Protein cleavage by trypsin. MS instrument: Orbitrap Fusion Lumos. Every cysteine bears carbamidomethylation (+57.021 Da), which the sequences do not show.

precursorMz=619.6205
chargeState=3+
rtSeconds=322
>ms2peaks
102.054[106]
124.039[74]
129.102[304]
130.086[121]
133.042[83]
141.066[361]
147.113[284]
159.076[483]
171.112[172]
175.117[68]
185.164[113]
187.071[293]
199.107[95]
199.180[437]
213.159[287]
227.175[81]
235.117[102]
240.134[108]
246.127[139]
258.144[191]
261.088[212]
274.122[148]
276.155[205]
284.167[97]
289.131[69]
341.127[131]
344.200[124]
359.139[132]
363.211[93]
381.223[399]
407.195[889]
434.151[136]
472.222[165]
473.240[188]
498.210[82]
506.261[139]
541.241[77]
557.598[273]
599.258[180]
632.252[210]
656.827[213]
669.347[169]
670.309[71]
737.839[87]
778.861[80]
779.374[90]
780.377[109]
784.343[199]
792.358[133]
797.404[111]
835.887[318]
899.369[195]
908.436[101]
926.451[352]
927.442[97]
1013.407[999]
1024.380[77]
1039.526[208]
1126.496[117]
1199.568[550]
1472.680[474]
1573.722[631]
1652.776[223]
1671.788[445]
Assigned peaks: 102.05 is immonium E; 129.10 is y1-H2O; 130.09 is y1-NH3; 133.04 is immonium C(cam); 147.11 is y1; 159.08 is a2; 187.07 is b2; 284.17 is y2; 341.13 is internal PTC-H2O; 359.14 is internal PTC; 363.21 is y3-H2O; 381.22 is y3; 434.15 is internal CLC; 472.22 is internal PTCL; 557.60 is y13 3+; 632.25 is internal PTCLC; 656.83 is y10 2+; 669.35 is y5; 778.86 is y12-NH3 2+; 780.38 is y6-NH3; 797.40 is y6; 835.89 is y13 2+; 908.44 is y7-H2O; 926.45 is y7; 1039.53 is y8; 1199.57 is y9; 1472.68 is y11; 1573.72 is y12; 1652.78 is y13-H2O
Sequence: GEPTCLCIEQCKPHK (99%)
Modified residues: only the fixed ones
Chemical formula: C76H125N23O25S3
Calculated mass: 1855.8379 Da
Explained intensity: 49%
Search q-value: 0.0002
Observed mass: 1855.840 Da
Residues whose order the peaks leave open: G1-E2, C11-K12